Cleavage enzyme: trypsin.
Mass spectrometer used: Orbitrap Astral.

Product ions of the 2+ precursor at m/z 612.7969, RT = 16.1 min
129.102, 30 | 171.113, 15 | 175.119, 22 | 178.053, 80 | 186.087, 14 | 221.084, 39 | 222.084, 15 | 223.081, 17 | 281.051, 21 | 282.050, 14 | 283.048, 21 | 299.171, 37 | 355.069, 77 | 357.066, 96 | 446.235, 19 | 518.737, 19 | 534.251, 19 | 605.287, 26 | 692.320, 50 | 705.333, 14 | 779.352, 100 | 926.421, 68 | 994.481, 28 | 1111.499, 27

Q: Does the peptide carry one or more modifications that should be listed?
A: Yes, report deamidation on Q10.

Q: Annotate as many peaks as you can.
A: y1 +R = 175.119; y4 +ETQ(+0.98) = 534.251; y5 +A = 605.287; y6 +S = 692.320; y7 +S = 779.352; y8 +F = 926.421; y10 +GQ = 1111.499; b2 +LG = 171.113; b3 +Q = 299.171; b4 +F = 446.235; y9-H2O 2+ = 518.737; internal-GQ = 186.087

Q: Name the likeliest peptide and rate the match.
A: LGQFSSAETQ(+0.98)R - 0.95